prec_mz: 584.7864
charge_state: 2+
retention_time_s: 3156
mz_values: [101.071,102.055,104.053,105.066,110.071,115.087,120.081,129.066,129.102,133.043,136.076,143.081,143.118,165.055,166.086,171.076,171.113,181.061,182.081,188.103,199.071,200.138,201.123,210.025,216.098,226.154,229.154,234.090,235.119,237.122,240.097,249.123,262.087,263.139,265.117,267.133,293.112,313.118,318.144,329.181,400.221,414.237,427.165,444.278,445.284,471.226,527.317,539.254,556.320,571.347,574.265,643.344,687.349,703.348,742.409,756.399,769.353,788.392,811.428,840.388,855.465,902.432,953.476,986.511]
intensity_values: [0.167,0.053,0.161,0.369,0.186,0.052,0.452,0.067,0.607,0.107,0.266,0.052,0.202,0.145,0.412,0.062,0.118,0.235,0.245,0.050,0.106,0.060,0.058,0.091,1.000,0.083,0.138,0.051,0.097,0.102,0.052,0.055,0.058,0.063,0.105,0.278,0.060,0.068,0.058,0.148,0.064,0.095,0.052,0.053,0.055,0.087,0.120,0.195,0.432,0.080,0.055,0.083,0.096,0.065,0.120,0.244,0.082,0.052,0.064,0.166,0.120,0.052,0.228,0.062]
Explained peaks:
y1+ 166.09
y2+ 267.13
y3+ 427.17
y6+ 769.35
y7+ 840.39
y8+ 953.48
b2+ 216.10
b3+ 329.18
b4+ 400.22
b6+ 643.34
b7+ 742.41
b8+ 902.43
y2-H2O+ 249.12
b2-NH3+ 199.07
a2+ 188.10
int(AKDV) 414.24
Q immonium 101.07
F immonium 120.08
C(cam) immonium 133.04
Best candidate: SQIAKDVC(cam)TF [almost certain, 99%]
Formula: C50H81N13O17S | Precursor error: -1.0 ppm | Matched intensity: 39% | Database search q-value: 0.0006 | Cleavage: one end was not made by the enzyme | Stretches of unproven order: S1-Q2, K5-D6

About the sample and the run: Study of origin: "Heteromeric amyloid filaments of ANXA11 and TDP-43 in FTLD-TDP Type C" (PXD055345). Sample source (organism): Homo sapiens. Sample details: material: prefrontal cortex, sarkosyl-insoluble filament extract; clinical group: FTLD-TDP type C; extract: sarkosyl-insoluble, chymotrypsin digest; fraction: 2. Protein digestion was performed with chymotrypsin. The instrument was Q Exactive Plus, and the fragmentation method was HCD.